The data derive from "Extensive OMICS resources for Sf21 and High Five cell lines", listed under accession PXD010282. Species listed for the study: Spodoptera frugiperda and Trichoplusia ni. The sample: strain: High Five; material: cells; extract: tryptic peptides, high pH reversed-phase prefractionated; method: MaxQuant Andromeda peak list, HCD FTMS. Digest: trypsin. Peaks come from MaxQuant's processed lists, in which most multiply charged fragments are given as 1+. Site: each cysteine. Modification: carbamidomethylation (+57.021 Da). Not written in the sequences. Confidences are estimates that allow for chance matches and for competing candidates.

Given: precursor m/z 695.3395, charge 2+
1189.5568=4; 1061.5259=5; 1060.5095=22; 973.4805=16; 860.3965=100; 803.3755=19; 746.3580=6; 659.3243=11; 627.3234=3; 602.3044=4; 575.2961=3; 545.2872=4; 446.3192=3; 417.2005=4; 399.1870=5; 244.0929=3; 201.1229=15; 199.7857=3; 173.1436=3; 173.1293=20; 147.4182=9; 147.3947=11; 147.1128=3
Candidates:
- SLESLGGSGGGAGGAGR (prob. 99%)
Modifications: none
Error: +0.0 ppm
Bond coverage: 9 of 16
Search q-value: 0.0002
Source protein: ADP-ribosylation factor GTPase-activating protein 3 (LOC113500324, A0A7E5W8B3)
Protein positions: 329-345
Residues whose order the peaks leave open: S1-L2, G11-R17
Fragment matches: a2 (173.13) | b2 (201.12) | b4-H2O (399.19) | b4 (417.20) | y7 (545.29) | y8 (602.30) | y9 (659.32) | y10 (746.36) | y11 (803.38) | y12 (860.40) | y13 (973.48) | y14 (1060.51) | y15 (1189.56)